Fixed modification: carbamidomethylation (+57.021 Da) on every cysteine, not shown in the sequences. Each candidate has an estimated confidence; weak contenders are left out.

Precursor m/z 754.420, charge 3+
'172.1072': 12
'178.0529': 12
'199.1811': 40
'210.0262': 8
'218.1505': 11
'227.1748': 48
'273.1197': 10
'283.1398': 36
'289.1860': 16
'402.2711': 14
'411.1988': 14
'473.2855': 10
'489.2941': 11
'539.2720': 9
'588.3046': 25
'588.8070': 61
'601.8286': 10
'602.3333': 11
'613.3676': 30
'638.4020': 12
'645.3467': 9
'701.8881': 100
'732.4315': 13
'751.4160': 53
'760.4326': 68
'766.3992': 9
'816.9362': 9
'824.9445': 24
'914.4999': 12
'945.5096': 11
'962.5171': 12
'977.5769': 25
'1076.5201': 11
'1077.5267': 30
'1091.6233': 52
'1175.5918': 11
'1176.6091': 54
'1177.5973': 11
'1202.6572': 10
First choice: KINSAVFPGQQGGPLEHVIAAK (strong)
PTMs: none; Calculated mass: 2260.2328 Da; Matched intensity: 45%; Source protein: Serine hydroxymethyltransferase (glyA, A0A9R0U773); Protein positions: 249-270; Organism: Amycolatopsis mediterranei
Peak labels: 218.15 y2 +AK | 289.19 y3 +A | 402.27 y4 +I | 638.40 y6 +HV | 977.58 y9 +PLE | 489.29 y9++ | 1091.62 y11 +GG | 751.42 y15++ | 824.94 y16++ +F | 613.37 b6 | 760.43 b7 +F | 914.50 b9 +PG | 1202.66 y12-NH3 | 601.83 y12-NH3++ | 273.12 internal NSA | 283.14 internal PGQ | 411.20 internal PGQQ | 602.33 y12-NH3++ iso1

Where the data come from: The biological material was derived from Amycolatopsis mediterranei S699. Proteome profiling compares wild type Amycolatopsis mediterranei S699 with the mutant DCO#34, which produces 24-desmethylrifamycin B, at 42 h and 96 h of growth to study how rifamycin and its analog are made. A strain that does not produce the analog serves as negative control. The sample: material: cells. Peptides were generated by digestion with trypsin. Instrument used: Q Exactive.